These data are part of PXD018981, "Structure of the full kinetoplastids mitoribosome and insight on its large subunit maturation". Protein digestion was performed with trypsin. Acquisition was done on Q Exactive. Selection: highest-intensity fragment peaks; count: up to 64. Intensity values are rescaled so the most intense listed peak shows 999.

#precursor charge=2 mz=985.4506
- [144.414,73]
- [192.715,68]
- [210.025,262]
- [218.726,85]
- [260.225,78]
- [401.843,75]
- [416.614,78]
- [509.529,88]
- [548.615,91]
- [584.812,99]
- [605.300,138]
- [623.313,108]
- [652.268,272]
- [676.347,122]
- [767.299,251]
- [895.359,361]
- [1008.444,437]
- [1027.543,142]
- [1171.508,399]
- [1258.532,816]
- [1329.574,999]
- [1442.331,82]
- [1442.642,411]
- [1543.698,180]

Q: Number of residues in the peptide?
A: 19 residues.

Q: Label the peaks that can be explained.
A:
623.313 b8-H2O
652.268 y5
767.299 y6
895.359 y7
1008.444 y8
1171.508 y9
1258.532 y10
1329.574 y11
1442.642 y12
1543.698 y13

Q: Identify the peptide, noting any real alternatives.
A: GAGGPSTLASYLQDTESC(+57.02)R [99%]

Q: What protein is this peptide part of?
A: Putative mitochondrial RNA binding protein (C3747_73g110, A0A2V2WNM0, Trypanosoma cruzi), residues 107 to 125 (not unique: other genes encoding it, 2).

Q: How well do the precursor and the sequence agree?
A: With a calculated m/z of 985.4496, the error comes to +1.0 ppm.